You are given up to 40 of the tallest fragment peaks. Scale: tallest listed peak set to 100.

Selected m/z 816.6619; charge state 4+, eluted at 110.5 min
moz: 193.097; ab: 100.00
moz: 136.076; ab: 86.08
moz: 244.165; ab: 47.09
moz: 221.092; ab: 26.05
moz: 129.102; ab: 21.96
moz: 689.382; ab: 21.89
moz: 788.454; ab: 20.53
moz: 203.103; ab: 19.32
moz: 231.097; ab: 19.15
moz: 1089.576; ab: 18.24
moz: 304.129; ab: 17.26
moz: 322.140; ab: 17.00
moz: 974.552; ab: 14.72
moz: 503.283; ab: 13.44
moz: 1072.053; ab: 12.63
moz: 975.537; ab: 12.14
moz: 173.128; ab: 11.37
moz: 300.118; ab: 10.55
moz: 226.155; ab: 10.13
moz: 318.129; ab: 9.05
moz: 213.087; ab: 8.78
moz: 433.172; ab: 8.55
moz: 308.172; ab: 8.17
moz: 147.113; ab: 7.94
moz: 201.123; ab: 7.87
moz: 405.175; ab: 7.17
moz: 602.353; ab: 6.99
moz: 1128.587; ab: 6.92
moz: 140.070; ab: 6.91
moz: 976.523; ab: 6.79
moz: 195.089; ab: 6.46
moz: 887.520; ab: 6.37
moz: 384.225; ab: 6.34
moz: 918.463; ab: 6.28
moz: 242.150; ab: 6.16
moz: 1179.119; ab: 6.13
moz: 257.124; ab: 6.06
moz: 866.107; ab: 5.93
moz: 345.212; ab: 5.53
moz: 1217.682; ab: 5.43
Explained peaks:
129.102 → y1-H2O
136.076 → Y immonium
147.113 → y1
173.128 → SL-CO internal
193.097 → a2
195.089 → GH internal
201.123 → SL internal
203.103 → TE-CO internal
213.087 → TE-H2O internal
221.092 → b2
226.155 → y2-H2O
231.097 → TE internal
242.150 → LQ internal
244.165 → y2
257.124 → QQ internal
300.118 → TES-H2O internal
304.129 → b3-H2O
308.172 → IGH internal
318.129 → TES internal
322.140 → b3
345.212 → y3
384.225 → y4-H2O
433.172 → b4-H2O
503.283 → y5
602.353 → y6
689.382 → y7
788.454 → y8
887.520 → y9
918.463 → y17(2+)
974.552 → y10
1072.053 → y20(2+)
1089.576 → y11
1128.587 → y21(2+)
1179.119 → y22(2+)
1217.682 → y12
Plausible peptides:
1) GYTESLQQTIGHIVMIC(cam)DKDSVVSVTGTPK	secure
Monoisotopic mass: 3262.6214 Da
Bond coverage: 17 of 29
Measured neutral mass: 3262.618 Da
Stretches of unproven order: G1-Y2, E4-Q8, G11-I13, V14-D18, T26-G27

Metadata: Cell pellets lysed by bead beating in TEAB/NaDOC/B-PER, TCA precipitation, reduction, alkylation, trypsin digestion, HLB SPE; nanoLC C18 (EASY-nLC 1200) with Q Exactive Plus Orbitrap, DDA top 10, label-free quantification. Digested with trypsin. Precursor fragmentation: HCD.